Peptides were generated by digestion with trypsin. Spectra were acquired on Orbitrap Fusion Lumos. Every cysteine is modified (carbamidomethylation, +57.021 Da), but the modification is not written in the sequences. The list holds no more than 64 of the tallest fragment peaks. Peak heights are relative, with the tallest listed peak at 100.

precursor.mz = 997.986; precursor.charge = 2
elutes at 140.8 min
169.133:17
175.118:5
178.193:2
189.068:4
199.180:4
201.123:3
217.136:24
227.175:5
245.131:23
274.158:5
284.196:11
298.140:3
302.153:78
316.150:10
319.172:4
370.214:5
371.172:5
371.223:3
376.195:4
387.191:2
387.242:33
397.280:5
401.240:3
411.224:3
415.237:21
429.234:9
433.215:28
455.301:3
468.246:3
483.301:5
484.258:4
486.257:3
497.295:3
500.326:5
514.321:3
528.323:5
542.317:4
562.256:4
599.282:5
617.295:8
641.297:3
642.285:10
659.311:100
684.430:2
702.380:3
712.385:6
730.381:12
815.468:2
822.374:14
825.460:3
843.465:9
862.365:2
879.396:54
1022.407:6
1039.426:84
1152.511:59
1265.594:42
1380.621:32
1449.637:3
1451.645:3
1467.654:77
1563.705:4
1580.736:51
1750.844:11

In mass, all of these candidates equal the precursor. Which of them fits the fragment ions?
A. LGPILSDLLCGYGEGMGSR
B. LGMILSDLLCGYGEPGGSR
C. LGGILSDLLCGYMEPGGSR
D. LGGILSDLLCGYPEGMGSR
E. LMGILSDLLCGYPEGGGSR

Choice E, LMGILSDLLCGYPEGGGSR. Compare the matched b and y ions: 2 for A, 17 for B, 3 for C, 2 for D and 21 for E.

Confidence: very strong, 99%
Marked peaks:
175.118 y1
189.068 internal MG
199.180 internal IL-CO
201.123 internal LS
217.136 a2
227.175 internal IL
245.131 b2
274.158 a3
284.196 internal GIL
298.140 internal LSD-H2O
302.153 b3
316.150 internal LSD
319.172 y3
376.195 y4
387.242 a4
415.237 b4
429.234 internal ILSD
433.215 y5
500.326 a5
528.323 b5
562.256 y6
641.297 y7-H2O
642.285 y7-NH3
659.311 y7
730.381 b7
815.468 a8
822.374 y8
825.460 b8-H2O
843.465 b8
862.365 y9-NH3
879.396 y9
1022.407 y10-NH3
1039.426 y10
1152.511 y11
1265.594 y12
1380.621 y13
1449.637 y14-H2O
1467.654 y14
1563.705 y15-NH3
1580.736 y15
1750.844 y17